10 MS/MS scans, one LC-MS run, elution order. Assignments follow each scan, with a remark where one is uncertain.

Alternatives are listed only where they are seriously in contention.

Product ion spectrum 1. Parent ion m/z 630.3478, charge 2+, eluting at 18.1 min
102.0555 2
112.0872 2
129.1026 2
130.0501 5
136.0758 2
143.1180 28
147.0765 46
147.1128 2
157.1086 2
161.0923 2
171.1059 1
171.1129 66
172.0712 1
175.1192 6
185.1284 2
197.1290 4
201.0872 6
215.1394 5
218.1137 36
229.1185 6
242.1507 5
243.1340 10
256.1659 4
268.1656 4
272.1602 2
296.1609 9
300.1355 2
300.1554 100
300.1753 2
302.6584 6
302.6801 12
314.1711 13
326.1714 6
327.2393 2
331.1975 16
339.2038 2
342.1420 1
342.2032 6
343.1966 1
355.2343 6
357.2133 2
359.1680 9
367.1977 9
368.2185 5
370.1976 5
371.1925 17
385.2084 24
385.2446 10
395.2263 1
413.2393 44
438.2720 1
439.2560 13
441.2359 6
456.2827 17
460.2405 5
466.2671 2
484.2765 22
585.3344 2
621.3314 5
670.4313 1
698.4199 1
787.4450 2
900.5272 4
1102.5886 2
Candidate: RSDILITGNNR picked at isotope +1
How sure: moderate
Fragment annotation: y1 +R 175.1192; y7 787.4450; y8 +I 900.5272; y10 +SD 1102.5886; b3 +RSD 359.1680; b5 +IL 585.3344; b6 +I 698.4199; y1-H2O 157.1086; b3-NH3 342.1420; precursor-NH3++ 621.3314; imm(R-NH3) 112.0872

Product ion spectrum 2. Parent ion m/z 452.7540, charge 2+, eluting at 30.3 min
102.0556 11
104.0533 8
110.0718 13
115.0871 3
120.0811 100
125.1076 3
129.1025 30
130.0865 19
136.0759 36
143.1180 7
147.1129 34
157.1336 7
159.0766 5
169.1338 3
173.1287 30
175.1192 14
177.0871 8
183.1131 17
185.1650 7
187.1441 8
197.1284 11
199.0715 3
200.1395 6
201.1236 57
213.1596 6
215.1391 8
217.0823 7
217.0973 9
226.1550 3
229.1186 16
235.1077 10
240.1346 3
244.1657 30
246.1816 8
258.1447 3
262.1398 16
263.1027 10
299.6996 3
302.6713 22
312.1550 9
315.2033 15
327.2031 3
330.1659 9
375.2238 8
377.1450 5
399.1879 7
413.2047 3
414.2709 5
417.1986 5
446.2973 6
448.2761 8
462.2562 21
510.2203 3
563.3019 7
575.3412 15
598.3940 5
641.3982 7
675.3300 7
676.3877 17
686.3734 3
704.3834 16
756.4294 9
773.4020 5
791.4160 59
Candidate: FDNLVAPK picked at isotope +1
How sure: very high
Mods: none
Matched intensity: 33%
Fragment annotation: y1 +K 147.1129; y2 +P 244.1657; y3 +A 315.2033; y4 +V 414.2709; y6 +NL 641.3982; y7 +D 756.4294; b2 +FD 263.1027; b3 +N 377.1450; y1-H2O 129.1025; y1-NH3 130.0865; y2-H2O 226.1550; a2 235.1077; NLV internal 327.2031; imm(F) 120.0811
Looks chimeric with: LSEISLDK [z=2] - b2 201.1236; y2 262.1398; b3 330.1659; y3 375.2238; y4 462.2562; y5 575.3412; y6 704.3834; y7 791.4160

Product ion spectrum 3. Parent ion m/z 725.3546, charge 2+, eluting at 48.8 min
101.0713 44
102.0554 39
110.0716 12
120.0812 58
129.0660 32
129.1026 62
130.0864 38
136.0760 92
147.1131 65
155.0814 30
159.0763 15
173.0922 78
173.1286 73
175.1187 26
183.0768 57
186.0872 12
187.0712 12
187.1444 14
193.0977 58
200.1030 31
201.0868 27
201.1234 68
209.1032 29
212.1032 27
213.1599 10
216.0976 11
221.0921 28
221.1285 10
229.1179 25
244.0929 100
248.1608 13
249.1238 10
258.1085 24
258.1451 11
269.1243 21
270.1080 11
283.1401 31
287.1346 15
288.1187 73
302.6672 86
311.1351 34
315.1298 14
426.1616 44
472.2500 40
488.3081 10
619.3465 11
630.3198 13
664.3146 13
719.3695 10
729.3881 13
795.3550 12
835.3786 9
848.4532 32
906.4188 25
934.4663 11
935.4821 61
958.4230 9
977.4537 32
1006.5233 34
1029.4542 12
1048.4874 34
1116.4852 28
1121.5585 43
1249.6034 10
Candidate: TADIAAAEESLSDR picked at isotope +1
How sure: very high
Mods: none
Matched intensity: 20%
Fragment annotation: y1 +R 175.1187; y7 835.3786; y8 +A 906.4188; y9 +A 977.4537; y10 +A 1048.4874; b2 +TA 173.0922; b3 +D 288.1187; y4-H2O 472.2500; b2-H2O 155.0814; b3-H2O 270.1080; imm(E) 102.0554

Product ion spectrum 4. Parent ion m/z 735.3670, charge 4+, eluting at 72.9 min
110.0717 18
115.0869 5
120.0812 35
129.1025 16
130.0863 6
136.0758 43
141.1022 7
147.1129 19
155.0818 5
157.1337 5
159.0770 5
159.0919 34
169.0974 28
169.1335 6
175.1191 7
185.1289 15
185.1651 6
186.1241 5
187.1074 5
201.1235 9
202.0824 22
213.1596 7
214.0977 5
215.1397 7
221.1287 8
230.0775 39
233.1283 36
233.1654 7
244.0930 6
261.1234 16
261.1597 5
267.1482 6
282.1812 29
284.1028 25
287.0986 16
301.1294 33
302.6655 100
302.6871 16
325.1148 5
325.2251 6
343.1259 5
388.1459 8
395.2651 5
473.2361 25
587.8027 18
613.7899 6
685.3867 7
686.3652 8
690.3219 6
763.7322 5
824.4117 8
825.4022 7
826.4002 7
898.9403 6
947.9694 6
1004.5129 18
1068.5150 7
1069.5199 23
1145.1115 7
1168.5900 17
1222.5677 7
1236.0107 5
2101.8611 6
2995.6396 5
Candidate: NDGTPYPAILVTTADHDDRVVPAHSFK picked at isotope +2
How sure: high
Mods: none
Matched intensity: 34%
Fragment annotation: y1 +K 147.1129; y6 686.3652; y17++ 947.9694; y18++ +L 1004.5129; y21++ +PAI 1145.1115; y21+++ 763.7322; b2 +ND 230.0775; b3 +G 287.0986; b4 +T 388.1459; y1-H2O 129.1025; y1-NH3 130.0863; b16-NH3++ 825.4022; a2 202.0824; PAI internal 282.1812; PAIL internal 395.2651; imm(H) 110.0717; imm(F) 120.0812; imm(Y) 136.0758

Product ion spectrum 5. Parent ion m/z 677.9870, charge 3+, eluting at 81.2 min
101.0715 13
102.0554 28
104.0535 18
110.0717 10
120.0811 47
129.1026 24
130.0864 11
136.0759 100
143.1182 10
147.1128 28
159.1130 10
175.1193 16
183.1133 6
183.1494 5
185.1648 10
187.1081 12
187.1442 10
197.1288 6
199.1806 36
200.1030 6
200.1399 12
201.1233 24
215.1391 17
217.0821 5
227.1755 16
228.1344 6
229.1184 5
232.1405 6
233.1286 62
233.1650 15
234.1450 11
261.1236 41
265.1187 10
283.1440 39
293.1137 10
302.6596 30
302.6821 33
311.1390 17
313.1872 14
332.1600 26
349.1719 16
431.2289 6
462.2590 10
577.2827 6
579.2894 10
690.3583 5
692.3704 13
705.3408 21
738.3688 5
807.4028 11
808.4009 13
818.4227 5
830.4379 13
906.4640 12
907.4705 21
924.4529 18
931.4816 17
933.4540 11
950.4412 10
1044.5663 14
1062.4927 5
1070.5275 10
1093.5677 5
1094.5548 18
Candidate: LIYEGEYTEDIQDLSDK picked at isotope +1
How sure: very high
Mods: none
Matched intensity: 31%
Fragment annotation: y1 +K 147.1128; y3 +SD 349.1719; y4 +L 462.2590; y5 +D 577.2827; y7 +IQ 818.4227; y8 +D 933.4540; y9 +E 1062.4927; b2 +LI 227.1755; b6 705.3408; y1-H2O 129.1026; y1-NH3 130.0864; a2 199.1806; imm(Q) 101.0715; imm(E) 102.0554; imm(Y) 136.0759

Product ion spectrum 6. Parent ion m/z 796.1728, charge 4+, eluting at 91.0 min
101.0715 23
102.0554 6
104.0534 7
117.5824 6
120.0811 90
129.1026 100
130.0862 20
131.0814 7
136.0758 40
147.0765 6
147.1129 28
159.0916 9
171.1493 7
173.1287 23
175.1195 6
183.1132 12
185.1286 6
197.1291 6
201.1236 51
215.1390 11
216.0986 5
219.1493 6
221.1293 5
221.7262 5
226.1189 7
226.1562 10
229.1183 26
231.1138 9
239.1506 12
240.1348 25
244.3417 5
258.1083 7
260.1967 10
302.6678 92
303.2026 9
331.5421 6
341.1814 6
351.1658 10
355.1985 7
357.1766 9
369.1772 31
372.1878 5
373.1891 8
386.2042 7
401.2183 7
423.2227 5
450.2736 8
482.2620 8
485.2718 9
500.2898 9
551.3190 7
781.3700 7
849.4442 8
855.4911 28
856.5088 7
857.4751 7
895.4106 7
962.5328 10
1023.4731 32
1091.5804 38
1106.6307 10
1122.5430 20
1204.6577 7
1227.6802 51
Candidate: KPEPVDDNQVFTVVEQKPQFPGGEAALLK picked at isotope +1
How sure: high
Mods: none
Matched intensity: 46%
Fragment annotation: y1 +K 147.1129; y2 +L 260.1967; y9 855.4911; y12 +PQF 1227.6802; b2 +KP 226.1562; b3 +E 355.1985; b5 +PV 551.3190; b7 +DD 781.3700; b8 +N 895.4106; b9 +Q 1023.4731; b10 +V 1122.5430; y1-H2O 129.1026; y1-NH3 130.0862; GEA internal 258.1083; VEQ internal 357.1766; PQF internal 373.1891; EQK internal 386.2042; PEPV internal 423.2227; VEQK internal 485.2718; imm(Q) 101.0715; imm(E) 102.0554; imm(F) 120.0811

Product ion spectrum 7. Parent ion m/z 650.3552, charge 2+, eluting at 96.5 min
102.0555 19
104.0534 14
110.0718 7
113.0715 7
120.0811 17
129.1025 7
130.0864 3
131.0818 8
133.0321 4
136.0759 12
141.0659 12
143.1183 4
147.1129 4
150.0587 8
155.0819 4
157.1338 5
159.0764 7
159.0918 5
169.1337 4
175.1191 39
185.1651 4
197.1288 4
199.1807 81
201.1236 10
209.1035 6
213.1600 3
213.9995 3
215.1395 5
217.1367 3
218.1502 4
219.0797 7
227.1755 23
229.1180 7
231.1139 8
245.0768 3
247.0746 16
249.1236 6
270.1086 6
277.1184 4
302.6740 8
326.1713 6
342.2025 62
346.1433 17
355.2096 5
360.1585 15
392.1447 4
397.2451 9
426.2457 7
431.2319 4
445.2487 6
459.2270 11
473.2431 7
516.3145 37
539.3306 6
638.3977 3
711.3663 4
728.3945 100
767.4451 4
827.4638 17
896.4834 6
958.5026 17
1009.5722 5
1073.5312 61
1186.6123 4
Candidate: no confident match

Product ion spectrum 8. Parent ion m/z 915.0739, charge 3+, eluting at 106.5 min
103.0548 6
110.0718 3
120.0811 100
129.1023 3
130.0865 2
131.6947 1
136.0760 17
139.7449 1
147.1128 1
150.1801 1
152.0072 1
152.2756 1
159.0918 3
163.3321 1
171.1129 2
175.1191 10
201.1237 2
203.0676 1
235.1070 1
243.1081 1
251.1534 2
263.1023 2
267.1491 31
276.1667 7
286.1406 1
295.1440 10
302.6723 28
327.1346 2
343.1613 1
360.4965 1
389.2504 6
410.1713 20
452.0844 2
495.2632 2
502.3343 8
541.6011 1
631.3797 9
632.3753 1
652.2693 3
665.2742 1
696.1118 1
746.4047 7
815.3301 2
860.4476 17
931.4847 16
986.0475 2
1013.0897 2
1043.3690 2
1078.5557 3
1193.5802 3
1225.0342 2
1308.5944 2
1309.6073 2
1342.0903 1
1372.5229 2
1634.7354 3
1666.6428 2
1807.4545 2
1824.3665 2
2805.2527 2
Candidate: none found

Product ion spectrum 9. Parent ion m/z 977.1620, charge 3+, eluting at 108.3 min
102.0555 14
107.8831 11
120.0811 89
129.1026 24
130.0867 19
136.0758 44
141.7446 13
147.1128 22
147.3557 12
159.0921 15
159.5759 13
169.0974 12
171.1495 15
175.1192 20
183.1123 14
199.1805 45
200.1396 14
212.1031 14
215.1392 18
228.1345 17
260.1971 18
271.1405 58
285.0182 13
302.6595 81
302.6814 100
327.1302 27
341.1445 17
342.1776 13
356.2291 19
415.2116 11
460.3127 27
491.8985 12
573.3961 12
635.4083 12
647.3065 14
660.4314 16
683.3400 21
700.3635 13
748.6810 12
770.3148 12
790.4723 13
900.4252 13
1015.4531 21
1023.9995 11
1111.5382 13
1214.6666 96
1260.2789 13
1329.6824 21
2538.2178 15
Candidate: VGNITTNPGADAFNNLDPNDVESITVLK picked at isotope +1
How sure: moderate
Fragment annotation: y1 +K 147.1128; y2 +L 260.1971; y4 +TV 460.3127; y5 +I 573.3961; y6 +S 660.4314; y11 1214.6666; y12 +D 1329.6824; b3 +VGN 271.1405; b7 700.3635; b12 1111.5382; y1-NH3 130.0867; b7-NH3 683.3400; a2 129.1026; DPN internal 327.1302; PGAD internal 341.1445; NNL internal 342.1776; imm(E) 102.0555; imm(F) 120.0811

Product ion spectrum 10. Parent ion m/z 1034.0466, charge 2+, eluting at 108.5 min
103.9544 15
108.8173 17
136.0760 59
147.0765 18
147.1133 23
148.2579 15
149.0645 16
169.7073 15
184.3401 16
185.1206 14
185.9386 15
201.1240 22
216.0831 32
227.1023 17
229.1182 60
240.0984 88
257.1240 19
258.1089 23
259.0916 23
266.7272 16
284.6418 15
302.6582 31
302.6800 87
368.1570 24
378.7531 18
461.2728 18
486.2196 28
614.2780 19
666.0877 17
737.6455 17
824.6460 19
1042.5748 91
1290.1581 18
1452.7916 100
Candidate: VEEQQPEALPEEILNTVK picked at isotope +1
How sure: high
Mods: none
Matched intensity: 35%
Fragment annotation: y1 +K 147.1133; y4 +NTV 461.2728; y9 1042.5748; y13 1452.7916; b2 +VE 229.1182; b4 +EQ 486.2196; b5 +Q 614.2780; a2 201.1240

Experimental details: Methodological study of metaproteomics on mouse faeces, assessing sample preparation (with or without low speed centrifugation to remove debris) and data analysis strategies such as metagenome-derived versus single-organism databases and one- versus two-step searches. Metaproteome results are compared with metagenome taxonomy and function. Protein digestion was performed with trypsin. The fragmentation method was HCD, and the measurements were made on Q Exactive HF.